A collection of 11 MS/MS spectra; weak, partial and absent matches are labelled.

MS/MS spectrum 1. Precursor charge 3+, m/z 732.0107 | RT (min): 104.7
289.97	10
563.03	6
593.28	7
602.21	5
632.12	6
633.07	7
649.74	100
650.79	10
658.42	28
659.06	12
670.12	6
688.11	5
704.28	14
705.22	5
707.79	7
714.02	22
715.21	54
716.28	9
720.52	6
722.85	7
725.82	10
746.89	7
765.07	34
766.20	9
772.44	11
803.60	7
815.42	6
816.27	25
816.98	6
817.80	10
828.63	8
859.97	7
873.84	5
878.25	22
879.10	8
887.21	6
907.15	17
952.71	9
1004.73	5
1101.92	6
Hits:
1. (+229.16)-AAFEC(+57.02)MYTLLDSC(+57.02)LDR (highly likely)
Monoisotopic mass: 2193.0107 Da
Matched intensity: 58%
Bond coverage: 5 of 15
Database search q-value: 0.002
Taxon: Mus musculus
Identified fragments:
  289.97 y2
  563.03 y4
  593.28 b8-H2O(2+)
  602.21 b8(2+)
  632.12 y5-H2O
  633.07 y5-NH3
  649.74 b9-H2O(2+)
  659.06 b9(2+)
  715.21 b10(2+)
  765.07 y6
  766.20 y6 isotope
  816.27 b12(2+)
  878.25 y7
  879.10 y7 isotope
  952.71 b14(2+)

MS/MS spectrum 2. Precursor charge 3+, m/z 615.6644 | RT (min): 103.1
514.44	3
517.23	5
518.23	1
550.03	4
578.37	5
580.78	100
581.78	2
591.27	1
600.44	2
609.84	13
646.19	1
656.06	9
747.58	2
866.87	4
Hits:
1. (+229.16)-LLEDVEVATEPTGSR (about even)
Identified fragments:
  514.44 b7(2+)
  517.23 y5
  518.23 y5 isotope
  550.03 b8(2+)
  600.44 b9(2+)
  609.84 prec-H2O(3+)
  646.19 y6
  656.06 b10-H2O(2+)

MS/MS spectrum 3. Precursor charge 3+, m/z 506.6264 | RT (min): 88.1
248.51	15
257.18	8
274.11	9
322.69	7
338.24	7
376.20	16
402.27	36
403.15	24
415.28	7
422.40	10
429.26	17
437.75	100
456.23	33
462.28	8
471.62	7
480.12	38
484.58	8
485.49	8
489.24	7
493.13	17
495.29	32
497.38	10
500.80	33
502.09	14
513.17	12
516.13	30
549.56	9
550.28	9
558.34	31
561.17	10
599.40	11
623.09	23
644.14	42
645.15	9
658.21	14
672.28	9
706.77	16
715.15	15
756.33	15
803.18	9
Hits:
1. (+229.16)-AFLNQAQIEVR (almost certain)
Monoisotopic mass: 1516.8565 Da
Matched intensity: 55%
Bond coverage: 8 of 10
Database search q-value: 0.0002
Taxon: Mus musculus
Identified fragments:
  274.11 y2
  322.69 y5(2+)
  338.24 b4(2+)
  402.27 b5(2+)
  422.40 y7(2+)
  437.75 b6(2+)
  500.80 prec-H2O(3+)
  502.09 b7(2+)
  516.13 y4
  558.34 b8(2+)
  561.17 b3
  623.09 b9(2+)
  644.14 y5
  645.15 y5 isotope
  658.21 b4-NH3
  672.28 b10(2+)
  715.15 y6
  803.18 b5

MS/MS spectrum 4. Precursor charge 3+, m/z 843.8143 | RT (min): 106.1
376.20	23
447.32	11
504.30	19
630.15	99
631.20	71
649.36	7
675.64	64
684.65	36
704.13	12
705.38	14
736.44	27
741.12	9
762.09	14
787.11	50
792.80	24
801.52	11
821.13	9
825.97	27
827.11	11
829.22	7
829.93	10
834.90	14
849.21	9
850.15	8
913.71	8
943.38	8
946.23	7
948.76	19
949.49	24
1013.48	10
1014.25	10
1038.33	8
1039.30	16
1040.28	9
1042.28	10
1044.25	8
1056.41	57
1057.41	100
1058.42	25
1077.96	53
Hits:
1. (+229.16)-QSNNASLETLLALLQAEGAK(+229.16) (highly likely)
Monoisotopic mass: 2528.4216 Da
Matched intensity: 29%
Bond coverage: 7 of 19
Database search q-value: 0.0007
Taxon: Mus musculus
Identified fragments:
  376.20 y1
  447.32 y2
  504.30 y3
  704.13 y5
  736.44 b12(2+)
  792.80 b13(2+)
  913.71 b15(2+)
  949.49 b16(2+)
  1013.48 b17(2+)
  1042.28 b18(2+)
  1056.41 b8-NH3
  1077.96 b19(2+)

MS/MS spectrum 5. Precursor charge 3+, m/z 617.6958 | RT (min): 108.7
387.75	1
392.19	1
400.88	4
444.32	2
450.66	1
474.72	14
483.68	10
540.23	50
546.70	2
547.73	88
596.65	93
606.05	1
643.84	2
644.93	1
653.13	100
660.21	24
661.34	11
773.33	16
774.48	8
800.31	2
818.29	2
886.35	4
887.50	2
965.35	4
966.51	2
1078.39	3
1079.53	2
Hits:
1. (+229.16)-GLPFSSFLILPFQR (highly likely)
Monoisotopic mass: 1850.0657 Da
Matched intensity: 77%
Bond coverage: 5 of 13
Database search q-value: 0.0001
Taxon: Mus musculus
Identified fragments:
  474.72 b7-NH3(2+) or b7-H2O(2+)
  483.68 b7(2+)
  540.23 b8(2+)
  596.65 b9(2+)
  653.13 b10(2+)
  660.21 y5
  661.34 y5 isotope
  773.33 y6
  774.48 y6 isotope
  800.31 b6-H2O
  818.29 b6
  886.35 y7
  887.50 y7 isotope
  965.35 b7
  966.51 b7 isotope
  1078.39 b8
  1079.53 b8 isotope

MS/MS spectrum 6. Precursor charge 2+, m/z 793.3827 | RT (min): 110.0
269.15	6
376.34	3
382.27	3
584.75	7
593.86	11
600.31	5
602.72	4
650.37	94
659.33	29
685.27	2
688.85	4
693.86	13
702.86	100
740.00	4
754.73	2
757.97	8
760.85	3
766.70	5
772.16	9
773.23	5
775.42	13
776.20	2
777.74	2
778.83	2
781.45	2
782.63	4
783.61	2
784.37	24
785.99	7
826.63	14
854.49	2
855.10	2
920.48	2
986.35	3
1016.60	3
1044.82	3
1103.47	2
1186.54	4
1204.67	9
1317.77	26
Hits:
1. (+229.16)-QLEWDDSTLSY (almost certain)
Monoisotopic mass: 1584.7511 Da
Matched intensity: 19%
Bond coverage: 5 of 10
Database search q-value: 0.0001
Taxon: Mus musculus
Identified fragments:
  269.15 y2
  382.27 y3
  600.31 b3
  784.37 prec-H2O(2+)
  986.35 y8
  1016.60 b6
  1103.47 b7
  1186.54 b8-H2O
  1204.67 b8
  1317.77 b9

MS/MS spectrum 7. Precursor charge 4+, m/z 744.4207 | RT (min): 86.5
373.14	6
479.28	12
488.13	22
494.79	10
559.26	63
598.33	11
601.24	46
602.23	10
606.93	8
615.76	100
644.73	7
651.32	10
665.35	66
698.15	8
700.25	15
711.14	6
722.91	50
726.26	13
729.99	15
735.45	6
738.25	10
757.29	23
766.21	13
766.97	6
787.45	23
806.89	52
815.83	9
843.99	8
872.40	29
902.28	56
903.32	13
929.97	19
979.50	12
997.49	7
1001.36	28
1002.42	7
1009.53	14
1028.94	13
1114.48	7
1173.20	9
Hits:
1. (+229.16)-REDIVDTMVFK(+229.16)PSDVLLVHFR (highly likely)
Monoisotopic mass: 2973.6516 Da
Matched intensity: 15%
Bond coverage: 5 of 20
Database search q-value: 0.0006
Taxon: Mus musculus
Identified fragments:
  479.28 b6(2+)
  644.73 b9(2+)
  698.15 b14(3+)
  726.26 b4-NH3
  806.89 b17(3+)
  843.99 y12(2+)
  1009.53 y15(2+)
  1173.20 y18(2+)

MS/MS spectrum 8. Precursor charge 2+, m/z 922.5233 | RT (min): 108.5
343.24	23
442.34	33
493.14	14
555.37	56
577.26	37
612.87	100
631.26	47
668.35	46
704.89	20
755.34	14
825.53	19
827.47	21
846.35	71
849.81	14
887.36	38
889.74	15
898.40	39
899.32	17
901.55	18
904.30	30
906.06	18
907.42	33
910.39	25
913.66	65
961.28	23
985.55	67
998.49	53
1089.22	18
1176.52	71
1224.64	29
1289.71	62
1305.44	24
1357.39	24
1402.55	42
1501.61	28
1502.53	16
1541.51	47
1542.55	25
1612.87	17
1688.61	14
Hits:
1. (+229.16)-LVILSQDC(+57.02)FYK(+229.16) (almost certain)
Monoisotopic mass: 1843.0319 Da
Matched intensity: 47%
Bond coverage: 8 of 10
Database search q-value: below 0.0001
Taxon: Mus musculus
Identified fragments:
  343.24 b1
  442.34 b2
  555.37 b3
  668.35 b4
  755.34 b5
  846.35 y4
  913.66 prec-H2O(2+)
  961.28 y5
  998.49 b7
  1089.22 y6
  1176.52 y7
  1289.71 y8
  1305.44 b9
  1402.55 y9
  1501.61 y10
  1502.53 y10 isotope

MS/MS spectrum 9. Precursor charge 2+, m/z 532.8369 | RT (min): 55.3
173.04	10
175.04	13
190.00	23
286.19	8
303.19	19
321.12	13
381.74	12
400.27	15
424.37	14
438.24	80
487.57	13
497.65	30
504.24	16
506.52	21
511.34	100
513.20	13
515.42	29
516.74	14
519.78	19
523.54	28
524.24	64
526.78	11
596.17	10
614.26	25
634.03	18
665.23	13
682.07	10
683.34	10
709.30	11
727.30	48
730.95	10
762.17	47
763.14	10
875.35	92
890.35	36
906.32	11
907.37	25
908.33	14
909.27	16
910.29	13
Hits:
1. (+229.16)-GIITLYR (almost certain)
Monoisotopic mass: 1063.6593 Da
Matched intensity: 22%
Bond coverage: 5 of 6
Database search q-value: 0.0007
Taxon: Mus musculus
Identified fragments:
  175.04 y1
  400.27 b2
  513.20 b3
  523.54 prec-H2O(2+)
  596.17 b4-H2O
  614.26 b4
  665.23 y5
  709.30 b5-H2O
  727.30 b5
  890.35 b6

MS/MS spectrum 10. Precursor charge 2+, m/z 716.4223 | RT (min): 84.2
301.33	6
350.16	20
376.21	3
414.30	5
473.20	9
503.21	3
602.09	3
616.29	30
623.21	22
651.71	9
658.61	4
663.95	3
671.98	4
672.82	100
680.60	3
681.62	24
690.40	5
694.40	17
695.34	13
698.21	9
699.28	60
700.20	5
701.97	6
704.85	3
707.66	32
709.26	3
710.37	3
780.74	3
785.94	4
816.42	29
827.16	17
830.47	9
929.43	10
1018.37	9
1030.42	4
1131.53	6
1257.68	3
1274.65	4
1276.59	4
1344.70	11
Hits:
1. (+229.16)-AISDTLVTINR (almost certain)
Monoisotopic mass: 1430.8296 Da
Matched intensity: 42%
Bond coverage: 7 of 10
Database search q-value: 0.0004
Taxon: Mus musculus
Identified fragments:
  301.33 b1
  414.30 b2
  473.20 a3
  503.21 y4
  616.29 b4
  699.28 b5-H2O
  700.20 b5-H2O isotope
  707.66 prec-H2O(2+)
  816.42 y7
  830.47 b6
  929.43 b7
  1018.37 y9
  1030.42 b8
  1131.53 y10
  1257.68 b10

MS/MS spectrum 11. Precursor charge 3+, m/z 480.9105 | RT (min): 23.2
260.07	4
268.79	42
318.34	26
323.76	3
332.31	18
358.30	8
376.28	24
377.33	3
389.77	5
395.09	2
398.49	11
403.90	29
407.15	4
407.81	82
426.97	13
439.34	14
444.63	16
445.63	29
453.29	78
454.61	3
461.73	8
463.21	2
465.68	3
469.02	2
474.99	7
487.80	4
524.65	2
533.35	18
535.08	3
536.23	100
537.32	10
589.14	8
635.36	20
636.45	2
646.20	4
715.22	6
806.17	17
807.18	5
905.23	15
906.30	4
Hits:
1. (+229.16)-C(+57.02)AQGC(+57.02)VC(+57.02)K(+229.16) (almost certain)
Monoisotopic mass: 1439.7089 Da
Matched intensity: 67%
Bond coverage: 5 of 7
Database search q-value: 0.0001
Taxon: Mus musculus
Identified fragments:
  268.79 y2(2+)
  318.34 y3(2+)
  323.76 b4(2+)
  376.28 y1
  377.33 y1 isotope
  398.49 y4(2+)
  403.90 b5(2+)
  426.97 y5(2+)
  453.29 b6(2+)
  474.99 prec-H2O(3+)
  533.35 b7(2+)
  536.23 y2
  537.32 y2 isotope
  589.14 b3
  635.36 y3
  636.45 y3 isotope
  646.20 b4
  806.17 b5
  807.18 b5 isotope
  905.23 b6
  906.30 b6 isotope

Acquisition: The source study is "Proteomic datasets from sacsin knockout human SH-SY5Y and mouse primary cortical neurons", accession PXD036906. The sample material stems from Mus musculus. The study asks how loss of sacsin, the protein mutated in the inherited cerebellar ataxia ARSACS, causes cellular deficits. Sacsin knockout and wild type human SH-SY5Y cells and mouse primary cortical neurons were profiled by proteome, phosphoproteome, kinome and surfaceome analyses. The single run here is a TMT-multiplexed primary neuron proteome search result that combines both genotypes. Proteins were cut into peptides with trypsin. Ions fragmented via CID. Expect fragment mass errors of up to 0.5 m/z.